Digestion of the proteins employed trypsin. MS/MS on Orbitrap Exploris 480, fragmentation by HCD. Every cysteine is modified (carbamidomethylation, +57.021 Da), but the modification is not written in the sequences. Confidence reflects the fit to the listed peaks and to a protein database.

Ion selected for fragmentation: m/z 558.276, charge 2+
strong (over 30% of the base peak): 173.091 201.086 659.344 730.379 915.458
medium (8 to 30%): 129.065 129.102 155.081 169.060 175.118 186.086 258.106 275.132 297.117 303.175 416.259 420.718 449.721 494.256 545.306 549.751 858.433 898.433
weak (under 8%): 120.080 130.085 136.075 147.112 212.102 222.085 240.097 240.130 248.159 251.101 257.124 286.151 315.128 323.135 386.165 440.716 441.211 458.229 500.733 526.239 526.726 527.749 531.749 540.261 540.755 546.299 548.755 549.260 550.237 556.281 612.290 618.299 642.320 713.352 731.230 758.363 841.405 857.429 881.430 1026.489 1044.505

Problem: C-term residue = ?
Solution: Arginine, written R.

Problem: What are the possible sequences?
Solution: AEGQANELQR, 99%

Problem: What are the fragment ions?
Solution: 175.118: y(1) | 303.175: y(2) | 416.259: y(3) | 545.306: y(4) | 659.344: y(5) | 730.379: y(6) | 858.433: y(7) | 915.458: y(8) | 458.229: y(8)++ | 1044.505: y(9) | 201.086: b(2) | 258.106: b(3) | 386.165: b(4) | 286.151: y(2)-NH3 | 642.320: y(5)-NH3 | 713.352: y(6)-NH3 | 841.405: y(7)-NH3 | 420.718: y(7)-H2O++ | 898.433: y(8)-NH3 | 449.721: y(8)-NH3++ | 1026.489: y(9)-H2O | 240.097: b(3)-H2O | 173.091: a(2) | 186.086: int(GQ) | 257.124: int(GQA) | 297.117: int(EGQ-H2O) | 315.128: int(EGQ)

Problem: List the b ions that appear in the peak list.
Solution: b2, b3 and b4.

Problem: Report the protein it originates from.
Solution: DNA repair protein rad-50 (rad-50, O44199), residues 717 to 726.

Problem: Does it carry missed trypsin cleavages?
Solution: None present.